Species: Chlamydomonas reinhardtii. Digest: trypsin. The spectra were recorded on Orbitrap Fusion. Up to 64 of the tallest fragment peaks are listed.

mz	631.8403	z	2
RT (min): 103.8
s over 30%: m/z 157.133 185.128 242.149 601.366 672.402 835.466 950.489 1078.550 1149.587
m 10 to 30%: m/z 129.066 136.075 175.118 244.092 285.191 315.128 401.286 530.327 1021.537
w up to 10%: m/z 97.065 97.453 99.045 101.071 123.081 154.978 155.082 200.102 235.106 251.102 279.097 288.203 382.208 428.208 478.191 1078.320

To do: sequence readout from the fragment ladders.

Precursor record: m/z 631.8403 | charge 2+ | neutral mass 1261.666 Da.

We read the y series from the C-terminus, starting from water plus a proton (19.018):
y1 175.118: +156.100 = R
y2 288.203: +113.085 = L/I
y3 401.286: +113.083 = L/I
y4 530.327: +129.041 = E
y5 601.366: +71.039 = A
y6 672.402: +71.036 = A
y7 835.466: +163.064 = Y
y8 950.489: +115.023 = D
y9 1021.537: +71.048 = A
y10 1078.550: +57.013 = G
y11 1149.587: +71.037 = A
The last y ion falls 113.09 short of MH+, which corresponds to L/I

For the b series, read from the N-terminus and start from a proton (1.007):
b2 185.128: +184.121 = tentatively A + L/I, order unknown
b3 242.149: +57.021 = G
b5 428.208: +186.059 = tentatively A + D, or E + G, order unknown

We match the spectrum to LAGADYAAELLR, calculated mass 1261.667 Da. Caveat: nothing in these steps tells L from I.

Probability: 99%
Explained peaks: 101.071 int AG-CO, 129.066 int AG, 136.075 immonium Y, 157.133 a2, 175.118 y1, 185.128 b2, 200.102 int AGA, 235.106 int YA, 242.149 b3, 244.092 int GAD, 251.102 int DY-CO, 279.097 int DY, 288.203 y2, 315.128 int AGAD, 401.286 y3, 428.208 b5, 530.327 y4, 601.366 y5, 672.402 y6, 835.466 y7, 950.489 y8, 1021.537 y9, 1078.550 y10, 1149.587 y11